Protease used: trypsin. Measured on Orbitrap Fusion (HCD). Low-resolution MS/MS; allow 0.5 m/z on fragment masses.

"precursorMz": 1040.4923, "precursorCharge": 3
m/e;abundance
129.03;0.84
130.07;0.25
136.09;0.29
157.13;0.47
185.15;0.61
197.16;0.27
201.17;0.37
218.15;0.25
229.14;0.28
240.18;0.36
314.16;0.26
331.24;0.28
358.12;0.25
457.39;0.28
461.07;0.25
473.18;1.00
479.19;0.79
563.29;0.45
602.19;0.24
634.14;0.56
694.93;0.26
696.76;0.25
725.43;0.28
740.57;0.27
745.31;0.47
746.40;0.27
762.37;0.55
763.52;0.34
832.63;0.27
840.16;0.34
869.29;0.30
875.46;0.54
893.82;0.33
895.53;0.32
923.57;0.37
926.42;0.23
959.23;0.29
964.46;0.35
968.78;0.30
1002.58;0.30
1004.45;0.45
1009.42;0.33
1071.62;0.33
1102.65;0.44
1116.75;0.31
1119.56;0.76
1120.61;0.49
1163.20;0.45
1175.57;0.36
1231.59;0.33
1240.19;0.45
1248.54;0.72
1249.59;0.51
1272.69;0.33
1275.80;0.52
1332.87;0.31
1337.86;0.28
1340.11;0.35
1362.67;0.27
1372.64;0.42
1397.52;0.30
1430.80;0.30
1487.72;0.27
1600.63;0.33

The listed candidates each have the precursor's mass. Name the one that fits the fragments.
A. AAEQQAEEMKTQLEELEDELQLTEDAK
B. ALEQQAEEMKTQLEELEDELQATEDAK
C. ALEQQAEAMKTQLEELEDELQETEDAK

(B)
Looking at matched b and y ions, we get 4 for A, 14 for B and 9 for C.

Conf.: very high
Ions assigned: 129.03: y1-H2O, 157.13: a2, 185.15: b2, 218.15: y2, 314.16: b3, 563.29: y5, 762.37: y7, 763.52: y7 M+1, 875.46: y8, 1004.45: y9, 1119.56: y10, 1120.61: y10 M+1, 1175.57: y20++, 1240.19: y21++, 1248.54: y11, 1249.59: y11 M+1, 1275.80: y22++, 1340.11: y23++